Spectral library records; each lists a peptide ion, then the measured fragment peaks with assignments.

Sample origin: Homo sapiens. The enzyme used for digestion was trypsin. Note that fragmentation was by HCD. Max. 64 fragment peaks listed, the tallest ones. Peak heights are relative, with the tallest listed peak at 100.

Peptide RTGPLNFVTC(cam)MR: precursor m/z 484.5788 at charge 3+
101.0708	4	?
102.0549	6	?
103.0542	4	?
104.0526	6	imm M
110.0715	7	?
120.0804	99	imm F
129.1017	11	?
130.0645	5	?
133.1269	10	?
136.0752	16	?
137.1158	13	?
157.1330	5	?
159.0910	5	?
169.1320	4	?
173.1277	4	int VT-CO
175.1180	8	y1
182.0793	3	?
183.1119	4	int VT-H2O
192.6203	5	?
201.1226	8	int VT
206.6184	9	b4++
215.1382	4	?
217.1349	4	?
219.1480	6	?
229.1537	7	?
234.1230	4	?
243.1330	5	?
247.1070	12	?
248.1889	8	?
249.1623	4	?
262.0841	4	int TC(cam)
289.1325	4	y2-NH3
306.1577	5	y2
315.1759	35	b3
358.2077	6	?
393.7162	7	b7++
420.7372	6	?
427.7415	6	?
428.2483	4	?
437.3290	4	?
466.1892	13	y3
497.3165	11	a5
514.7708	5	?
523.2079	3	?
525.3132	32	b5
550.2068	4	y4-NH3
567.2349	100	y4
610.3577	3	?
611.3607	10	a6
618.3573	12	?
639.3534	70	b6
666.3015	40	y5
689.3948	4	?
711.3946	5	?
715.4105	8	?
736.3638	4	?
758.4288	18	a7
769.3873	4	?
786.4223	21	b7
813.3710	14	y6
818.4318	6	?
854.4768	4	?
917.5028	4	?
927.4069	4	y7
Chance of being right: 99%

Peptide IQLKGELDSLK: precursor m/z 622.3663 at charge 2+
101.0713	16	imm Q
102.0552	16	imm E
110.0715	58	?
120.0808	13	?
129.0658	10	?
129.1022	100	y1-H2O
130.0862	38	y1-NH3
131.1178	26	?
133.0430	6	?
136.0755	20	?
143.1180	11	?
147.0592	6	?
147.0763	10	?
147.1125	58	y1
166.0609	10	?
171.1128	10	?
173.1281	17	int SL-CO
175.0709	8	?
175.1187	14	?
183.1121	6	int SL-H2O
197.1278	5	?
201.1229	13	int SL
214.1547	8	a2
217.0812	5	?
218.1493	5	?
219.1118	5	?
220.1080	5	?
225.1229	17	b2-NH3
226.1177	9	?
230.0805	8	?
234.1450	8	?
237.1346	16	?
240.1336	10	?
242.1494	75	b2
242.1851	15	y2-H2O
246.1803	5	?
258.1442	5	?
260.1961	8	y2
347.2279	18	y3
355.2330	9	b3
373.2060	5	?
376.7238	13	?
441.1347	5	?
462.2553	8	y4
501.7938	7	y9++
543.2744	5	?
556.8188	22	y10-H2O++
557.3135	22	y10-NH3++
565.8256	13	y10++
570.2952	5	?
575.3450	6	y5
604.8442	5	?
656.3557	5	?
668.3738	6	?
701.3474	9	?
704.3701	5	?
743.3903	14	y7-H2O
761.4029	49	y7
780.4345	5	?
856.4797	6	?
889.4979	38	y8
933.4825	7	?
984.5412	10	b9
1002.5823	51	y9
Chance of being right: 99%

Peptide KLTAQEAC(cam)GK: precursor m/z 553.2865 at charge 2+
101.0709	2	imm Q
101.1073	6	a1
129.1020	100	y1-H2O
130.0861	4	y1-NH3
133.0429	4	imm C(cam)
133.1269	4	?
136.0756	5	?
137.1160	6	?
147.1123	5	y1
151.1373	1	?
155.1266	7	?
173.1279	2	?
185.1269	7	?
186.0865	1	?
186.1236	4	y2-H2O
197.1645	11	?
201.1233	6	?
204.1335	13	y2
214.1908	2	a2
215.1391	2	int LT
224.1746	8	b2-H2O
225.1592	6	b2-NH3
242.1854	13	b2
254.1947	8	?
282.1796	4	?
299.1707	6	?
300.1910	6	?
307.2137	2	?
329.1464	2	int AQE
343.2343	4	b3
353.2630	4	?
364.1642	15	y3
378.7133	2	?
414.2693	2	b4
430.1903	2	int TAQE
435.2003	13	y4
452.2861	1	?
510.2873	1	?
535.3450	3	?
535.7665	2	?
536.2626	4	?
536.3374	2	?
542.3299	2	b5
544.2799	11	p-H2O++
544.7761	18	p-NH3++
564.2441	11	y5
659.3701	1	?
671.3783	1	?
675.2789	5	y6-NH3
692.3008	10	y6
730.3787	2	?
734.3707	1	?
742.4087	2	b7
743.4016	1	?
756.4229	1	?
763.3386	20	y7
846.3751	2	y8-H2O
864.3846	71	y8
902.4358	4	b8
924.5182	2	?
959.4608	6	b9
960.4433	1	y9-NH3
977.4677	31	y9
979.4611	5	?
Chance of being right: 99%